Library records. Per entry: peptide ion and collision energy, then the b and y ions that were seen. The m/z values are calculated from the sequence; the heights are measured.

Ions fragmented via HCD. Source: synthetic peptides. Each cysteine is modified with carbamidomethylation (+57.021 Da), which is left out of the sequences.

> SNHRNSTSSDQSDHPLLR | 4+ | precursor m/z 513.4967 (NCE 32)
175.119 19 y1
202.082 10 b2
248.125 3 b4^2
249.674 27 y4^2
288.203 6 y2
305.146 7 b5^2
318.203 15 y5^2
339.141 4 b3
348.662 9 b6^2
399.186 8 b7^2
401.287 9 y3
419.233 5 y7^2
442.702 6 b8^2
483.262 10 y8^2
486.218 4 b9^2
495.242 13 b4
498.340 100 y4
518.549 9 b14^3
540.775 11 y9^2
543.732 17 b10^2
571.615 19 y15^3
584.291 22 y10^2
607.761 6 b11^2
617.302 40 y16^3
626.289 3 b17^3
627.807 36 y11^2
635.399 14 y5
655.316 7 y17^3
678.331 9 y12^2
696.317 6 b6
708.790 26 b13^2
721.847 3 y13^2
750.426 5 y6
777.320 3 b14^2
797.365 5 b7
837.458 6 y7
882.388 3 b16^2
965.516 3 y8

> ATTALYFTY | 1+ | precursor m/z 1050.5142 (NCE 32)
173.092 34 b2
182.081 10 y1
274.140 40 b3
283.129 41 y2
345.177 100 b4
430.197 7 y3
458.261 51 b5
621.324 11 b6
768.393 3 b7
869.440 1 b8

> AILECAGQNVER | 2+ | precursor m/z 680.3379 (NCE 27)
175.119 17 y1
185.128 92 b2
298.213 45 b3
304.162 24 y2
387.199 1 y7^2
403.230 10 y3
427.255 19 b4
467.214 41 y8^2
517.273 26 y4
531.735 12 y9^2
587.286 6 b5
588.277 49 y10^2
644.819 4 y11^2
645.331 15 y5
658.323 7 b6
702.353 87 y6
715.344 2 b7
773.390 62 y7
843.403 2 b8
933.421 100 y8
957.446 1 b9
1056.514 2 b10
1062.463 71 y9
1175.547 45 y10
1185.557 1 b11

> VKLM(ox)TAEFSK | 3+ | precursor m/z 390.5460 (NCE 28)
147.113 29 y1
191.110 3 y3^2
228.171 8 b2
234.145 57 y2
244.649 2 b4^2
291.150 1 y5^2
295.173 8 b5^2
341.255 3 b3
381.213 49 y3
415.192 3 y7^2
471.734 4 y8^2
488.290 5 b4
510.256 61 y4
512.263 1 b9^2
535.781 100 y9^2
581.293 26 y5
589.338 11 b5
660.375 3 b6
682.341 18 y6
789.417 1 b7
829.376 8 y7
942.460 5 y8

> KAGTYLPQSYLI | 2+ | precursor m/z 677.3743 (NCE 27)
132.102 25 y1
245.186 41 y2
430.237 4 b8^2
473.753 19 b9^2
521.272 10 b5
555.285 18 b10^2
611.827 10 b11^2
634.356 56 b6
720.393 35 y6
859.467 19 b8
946.499 37 b9
1109.563 100 b10
1222.647 24 b11

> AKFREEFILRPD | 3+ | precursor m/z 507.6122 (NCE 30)
200.139 5 b2
231.098 5 y2
307.187 2 y5^2
316.679 1 b5^2
381.201 4 b6^2
387.199 5 y3
454.735 8 b7^2
500.283 29 y4
511.277 4 b8^2
587.814 5 y9^2
613.367 12 y5
632.352 2 b5
645.870 2 b10^2
661.349 100 y10^2
725.396 8 y11^2
760.435 5 y6
761.394 4 b6
908.462 5 b7

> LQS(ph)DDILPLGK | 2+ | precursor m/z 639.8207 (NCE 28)
147.113 17 y1
204.134 17 y2
242.150 32 b2
317.218 7 y3
409.148 5 b3
414.271 100 y4
527.355 18 y5
583.279 15 y10^2
752.286 6 b6
755.466 8 y7
865.370 5 b7
1037.491 32 y9

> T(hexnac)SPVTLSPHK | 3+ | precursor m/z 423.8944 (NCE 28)
147.113 9 y1
284.172 6 y2
381.224 17 y3
439.758 100 y8^2
468.257 14 y4
483.274 7 y9^2
581.341 12 y5
682.388 58 y6
781.457 14 y7
878.509 37 y8

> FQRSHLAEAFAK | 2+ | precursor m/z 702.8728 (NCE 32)
147.113 24 y1
218.150 31 y2
365.218 20 y3
385.209 12 b6^2
420.727 23 b7^2
432.235 5 b3
436.255 17 y4
485.249 61 b8^2
520.767 100 b9^2
565.298 10 y5
594.301 25 b10^2
629.339 3 y11^2
629.820 12 b11^2
636.335 9 y6
656.326 13 b5
749.419 3 y7
769.410 15 b6
840.448 10 b7
886.478 3 y8
969.490 25 b8
973.510 3 y9
1040.527 25 b9
1187.596 19 b10
1258.633 12 b11

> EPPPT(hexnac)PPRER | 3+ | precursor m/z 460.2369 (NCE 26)
175.119 5 y1
227.103 2 b2
327.688 7 y5^2
479.751 2 y6^2
528.278 28 y7^2
576.804 100 y8^2
654.368 3 y5

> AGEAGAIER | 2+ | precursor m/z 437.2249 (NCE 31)
129.066 32 b2
175.119 23 y1
258.108 38 b3
304.162 16 y2
308.674 2 y6^2
329.146 5 b4
386.167 1 b5
417.246 26 y3
488.283 18 y4
545.304 100 y5
616.341 84 y6
745.384 12 y7
802.405 17 y8

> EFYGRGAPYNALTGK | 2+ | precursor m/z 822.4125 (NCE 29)
147.113 22 y1
204.134 64 y2
277.118 11 b2
305.182 100 y3
418.266 31 y4
489.303 15 y5
578.265 26 b10^2
602.825 4 y12^2
603.346 5 y6
613.783 53 b11^2
653.304 4 b5
670.325 12 b12^2
684.357 13 y13^2
720.849 20 b13^2
757.891 27 y14^2
781.363 41 b7
863.462 32 y8
991.521 10 y10
1041.479 16 b9
1155.522 19 b10
1226.559 45 b11
1339.643 67 b12
1497.712 14 b14

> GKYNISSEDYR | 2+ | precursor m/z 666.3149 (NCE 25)
175.119 4 y1
186.124 48 b2
332.177 2 b6^2
338.182 94 y2
349.187 19 b3
453.209 5 y3
463.230 7 b4
573.757 4 y9^2
576.314 25 b5
582.252 4 y4
637.804 8 y10^2
663.346 6 b6
669.284 21 y5
750.378 2 b7
756.316 100 y6
869.400 28 y7
879.421 2 b8
983.443 47 y8
994.448 54 b9
1146.506 67 y9
1157.511 1 b10